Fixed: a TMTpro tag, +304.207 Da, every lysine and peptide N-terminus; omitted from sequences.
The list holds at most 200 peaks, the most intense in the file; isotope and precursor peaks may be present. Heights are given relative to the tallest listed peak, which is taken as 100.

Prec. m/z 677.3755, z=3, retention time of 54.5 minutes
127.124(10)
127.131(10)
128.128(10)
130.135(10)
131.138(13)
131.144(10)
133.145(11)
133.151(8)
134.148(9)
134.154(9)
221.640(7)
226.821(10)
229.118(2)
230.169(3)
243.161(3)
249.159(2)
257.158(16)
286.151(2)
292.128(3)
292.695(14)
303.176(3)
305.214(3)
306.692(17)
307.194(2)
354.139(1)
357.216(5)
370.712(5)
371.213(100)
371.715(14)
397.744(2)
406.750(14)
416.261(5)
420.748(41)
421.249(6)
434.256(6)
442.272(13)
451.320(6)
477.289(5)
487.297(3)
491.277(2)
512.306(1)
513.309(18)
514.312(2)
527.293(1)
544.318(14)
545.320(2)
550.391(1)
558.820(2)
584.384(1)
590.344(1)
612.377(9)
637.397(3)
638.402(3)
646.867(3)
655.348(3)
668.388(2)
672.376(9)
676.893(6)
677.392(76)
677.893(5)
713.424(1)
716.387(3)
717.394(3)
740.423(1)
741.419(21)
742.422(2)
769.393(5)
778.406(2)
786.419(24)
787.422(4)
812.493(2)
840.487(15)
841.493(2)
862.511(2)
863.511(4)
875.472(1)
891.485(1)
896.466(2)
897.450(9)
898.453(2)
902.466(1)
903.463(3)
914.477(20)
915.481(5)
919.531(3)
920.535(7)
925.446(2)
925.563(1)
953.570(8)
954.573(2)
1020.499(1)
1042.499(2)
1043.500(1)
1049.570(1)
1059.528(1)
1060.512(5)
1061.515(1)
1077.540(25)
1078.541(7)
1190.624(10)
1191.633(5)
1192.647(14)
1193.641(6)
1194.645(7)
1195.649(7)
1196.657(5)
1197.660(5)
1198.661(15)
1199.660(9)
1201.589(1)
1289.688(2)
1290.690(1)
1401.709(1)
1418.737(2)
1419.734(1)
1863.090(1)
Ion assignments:
303.18: y2
416.26: y3
487.30: y4
544.32: y5
672.38: y6
786.42: y7
914.48: y8
1077.54: y9
1190.62: y10
1289.69: y11
1418.74: y12
442.27: b1
221.64: b1^2
513.31: b2
257.16: b2^2
612.38: b3
306.69: b3^2
741.42: b4
371.21: b4^2
840.49: b5
420.75: b5^2
953.57: b6
477.29: b6^2
558.82: b7^2
286.15: y2-NH3
527.29: y5-NH3
655.35: y6-NH3
769.39: y7-NH3
897.45: y8-NH3
1060.51: y9-NH3
1401.71: y12-NH3
584.38: a3
713.42: a4
812.49: a5
229.12: int VE
292.13: int YQ
305.21: tag ion
127.12: reporter
127.13: reporter
128.13: reporter
130.14: reporter
131.14: reporter
131.14: reporter
133.15: reporter
133.15: reporter
134.15: reporter
134.15: reporter
307.19: b3^2 iso1
371.72: b4^2 iso1
421.25: b5^2 iso1
514.31: b2 iso1
545.32: y5 iso1
742.42: b4 iso1
787.42: y7 iso1
841.49: b5 iso1
898.45: y8-NH3 iso1
915.48: y8 iso1
954.57: b6 iso1
1061.52: y9-NH3 iso1
1078.54: y9 iso1
1191.63: y10 iso1
1290.69: y11 iso1
1419.73: y12 iso1
First choice: HAVEVLYQNQGALQR
Estimated probability: 0.99
Mods: only the fixed ones
Elemental formula: C83[13C]7H145N25[15N]2O26
Calculated monoisotopic mass: 2029.1030 Da
Precursor mass error: +0.8 ppm
Explained intensity: 68%
Backbone bonds with an ion: 13 of 14
Observed mass: 2029.105 Da
Stretches of unproven order: Q14-R15
Probable co-eluting peptide: EGPGAWK [z=2] - y1 451.32, b2 491.28, y2 637.40, b5 716.39, y5 862.51, b6 902.47, y6 919.53

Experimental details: Cleaved with trypsin. Mass spectrometer used: Orbitrap Fusion Lumos.